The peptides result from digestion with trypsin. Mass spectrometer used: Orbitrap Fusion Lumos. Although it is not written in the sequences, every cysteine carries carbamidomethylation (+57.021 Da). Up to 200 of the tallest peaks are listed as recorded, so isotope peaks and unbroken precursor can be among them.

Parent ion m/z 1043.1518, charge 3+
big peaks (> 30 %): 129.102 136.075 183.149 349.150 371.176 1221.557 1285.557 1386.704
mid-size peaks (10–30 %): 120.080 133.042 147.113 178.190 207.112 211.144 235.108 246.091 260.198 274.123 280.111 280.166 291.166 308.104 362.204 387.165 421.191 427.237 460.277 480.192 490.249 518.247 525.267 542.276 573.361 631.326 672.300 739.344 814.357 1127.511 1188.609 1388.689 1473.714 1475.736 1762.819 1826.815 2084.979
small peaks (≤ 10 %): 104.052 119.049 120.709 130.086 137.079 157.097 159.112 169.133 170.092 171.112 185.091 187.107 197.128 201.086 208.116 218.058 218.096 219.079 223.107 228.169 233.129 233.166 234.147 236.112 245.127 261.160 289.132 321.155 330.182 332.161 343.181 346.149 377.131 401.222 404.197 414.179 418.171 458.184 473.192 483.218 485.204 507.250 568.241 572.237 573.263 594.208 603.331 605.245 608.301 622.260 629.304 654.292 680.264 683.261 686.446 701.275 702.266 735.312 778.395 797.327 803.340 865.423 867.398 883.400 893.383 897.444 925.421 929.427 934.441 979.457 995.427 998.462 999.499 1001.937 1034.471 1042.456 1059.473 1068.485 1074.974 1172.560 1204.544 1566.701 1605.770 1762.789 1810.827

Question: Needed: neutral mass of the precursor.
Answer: Evaluating 3 × (m/z − 1.00728) gives 3126.434 Da.

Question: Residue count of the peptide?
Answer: Length: 27 residues.

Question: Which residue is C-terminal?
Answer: Lysine (K)

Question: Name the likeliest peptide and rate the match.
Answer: VSYPLCFIFSSPVGCKPEQQMM[Oxidation]YAGSK
How sure: 0.95
Runners-up: none close

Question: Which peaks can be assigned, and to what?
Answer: 104.052 is imm(M), 120.080 is imm(F), 129.102 is y1-H2O, 130.086 is y1-NH3, 133.042 is imm(C(cam)), 136.075 is imm(Y), 137.079 is imm(Y)+i, 147.113 is y1, 159.112 is a2, 187.107 is b2, 234.147 is y2, 291.166 is y3, 332.161 is b3-H2O, 362.204 is y4, 371.176 is int(PLC), 414.179 is int(PVGC), 421.191 is int(LCF), 483.218 is int(PEQQ), 507.250 is y5-H2O, 525.267 is y5, 542.276 is int(PVGCK), 608.301 is y6-CH4SO, 631.326 is int(PLCFI), 654.292 is y6-H2O, 672.300 is y6, 739.344 is y7-CH4SO, 778.395 is int(PLCFIF), 803.340 is y7, 867.398 is b7, 1059.473 is y9, 1172.560 is y21-CH4SO^2, 1204.544 is y21^2, 1221.557 is y11-CH4SO, 1285.557 is y11, 1566.701 is y14-CH4SO, 1762.819 is y16-CH4SO, 1826.815 is y16